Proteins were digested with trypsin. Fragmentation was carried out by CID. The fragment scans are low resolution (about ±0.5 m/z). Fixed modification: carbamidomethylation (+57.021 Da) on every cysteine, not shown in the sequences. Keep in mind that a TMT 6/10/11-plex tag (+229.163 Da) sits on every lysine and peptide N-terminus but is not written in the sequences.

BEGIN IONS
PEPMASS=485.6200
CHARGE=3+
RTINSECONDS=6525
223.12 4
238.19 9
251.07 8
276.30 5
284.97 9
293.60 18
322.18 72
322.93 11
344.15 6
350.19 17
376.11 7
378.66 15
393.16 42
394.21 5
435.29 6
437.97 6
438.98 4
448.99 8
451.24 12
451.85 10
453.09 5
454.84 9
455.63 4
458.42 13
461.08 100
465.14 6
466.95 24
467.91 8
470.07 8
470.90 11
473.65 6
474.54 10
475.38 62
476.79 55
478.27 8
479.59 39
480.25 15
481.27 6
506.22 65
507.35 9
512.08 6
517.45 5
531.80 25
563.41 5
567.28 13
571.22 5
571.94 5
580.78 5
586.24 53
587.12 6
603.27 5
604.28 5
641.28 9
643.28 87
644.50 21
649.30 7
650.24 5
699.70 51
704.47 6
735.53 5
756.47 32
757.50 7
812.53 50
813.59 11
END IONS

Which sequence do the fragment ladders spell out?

Precursor (3+) at m/z 485.6200: neutral mass 1453.838 Da.

y series, reading in from the C-terminus, initial value water plus a proton (19.018):
y2 322.18: +303.16 = a mass that would fit F + R, or M(+15.99) + R
y3 393.16: +70.98 = A
y4 506.22: +113.06 = L/I
y5 643.28: +137.06 = H
y6 756.47: +113.19 = L/I
What remains between the final y ion and the whole peptide (MH+)? 698.38 = a gap, left open

We read the b series from the N-terminus, starting from a proton (1.007):
b1 344.15: +343.14 = N with the terminal +229.16
b2 458.42: +114.27 = N
b3 586.24: +127.82 = Q
b5 812.53: +226.29 = a mass that would fit E + P, or L/I + L/I

Across the two ladders, b 586.24 to the complement of y 756.47: 113.14 = L/I

That gives NNQLLHLA{303.16}; these steps do not settle the rest. Any L could be I.

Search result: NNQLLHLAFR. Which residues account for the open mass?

303.16 Da is FR, whose residues add up to 303.170.
Calculated mass 1453.836 Da; observed 1453.838 Da.

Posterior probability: 99%
Fragment ions: y2 (322.18) | b1 (344.15) | y6 2+ (378.66) | y3 (393.16) | y3 13C (394.21) | y7 2+ (435.29) | b2 (458.42) | b6 2+ (475.38) | parent-H2O 3+ (479.59) | y4 (506.22) | y4 13C (507.35) | b7 2+ (531.80) | b8 2+ (567.28) | b3 (586.24) | b3 13C (587.12) | b9 2+ (641.28) | y5 (643.28) | y6 (756.47) | y6 13C (757.50) | b5 (812.53) | b5 13C (813.59)